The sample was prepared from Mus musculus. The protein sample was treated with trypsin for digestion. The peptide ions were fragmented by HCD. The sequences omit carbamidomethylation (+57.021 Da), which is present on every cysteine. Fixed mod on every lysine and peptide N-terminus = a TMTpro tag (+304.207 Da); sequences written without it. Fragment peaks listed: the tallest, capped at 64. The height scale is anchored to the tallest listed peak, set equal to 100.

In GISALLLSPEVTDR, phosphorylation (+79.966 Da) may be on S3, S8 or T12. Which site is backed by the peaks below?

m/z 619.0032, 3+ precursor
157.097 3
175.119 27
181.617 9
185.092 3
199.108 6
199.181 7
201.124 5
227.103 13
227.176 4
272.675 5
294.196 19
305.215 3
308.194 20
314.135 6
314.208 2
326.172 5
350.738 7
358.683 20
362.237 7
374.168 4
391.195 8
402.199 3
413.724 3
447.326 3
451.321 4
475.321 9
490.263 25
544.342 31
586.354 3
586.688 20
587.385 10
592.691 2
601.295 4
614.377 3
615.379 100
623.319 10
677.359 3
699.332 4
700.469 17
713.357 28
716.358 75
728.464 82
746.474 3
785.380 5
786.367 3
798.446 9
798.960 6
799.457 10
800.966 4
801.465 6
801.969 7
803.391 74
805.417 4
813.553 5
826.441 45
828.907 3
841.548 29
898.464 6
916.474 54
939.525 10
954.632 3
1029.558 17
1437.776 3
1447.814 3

S3 bears the modification, and the peptide is GIS(ph)ALLLSPEVTDR. Modification at S3 explains y7 at 803.391, b5 at 826.441 and y8 at 916.474; modification at S8 does not. For y6 at 716.358, y7 at 803.391 and y8 at 916.474, S3 gives a match and placement on T12 gives none.

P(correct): 99%
Assignments:
| m/z | ion |
|---|---|
| 157.097 | int. SP-CO |
| 175.119 | y1 |
| 185.092 | int. SP |
| 199.108 | int. PE-CO |
| 199.181 | int. LL-CO |
| 201.124 | int. LS |
| 227.103 | int. PE |
| 227.176 | int. LL |
| 305.215 | whole tag |
| 314.135 | int. SPE |
| 314.208 | int. LLS |
| 326.172 | int. PEV |
| 358.683 | y6++ |
| 362.237 | b1 |
| 374.168 | y3-NH3 |
| 391.195 | y3 |
| 402.199 | y7++ |
| 447.326 | a2 |
| 475.321 | b2 |
| 490.263 | y4 |
| 544.342 | b3-H3PO4 |
| 601.295 | y5-H2O |
| 615.379 | b4-H3PO4 |
| 699.332 | y6-NH3 |
| 713.357 | b4 |
| 716.358 | y6 |
| 728.464 | b5-H3PO4 |
| 785.380 | y7-H2O |
| 786.367 | y7-NH3 |
| 798.446 | a5 |
| 803.391 | y7 |
| 826.441 | b5 |
| 841.548 | b6-H3PO4 |
| 898.464 | y8-H2O |
| 916.474 | y8 |
| 939.525 | b6 |
| 954.632 | b7-H3PO4 |
| 1029.558 | y9 |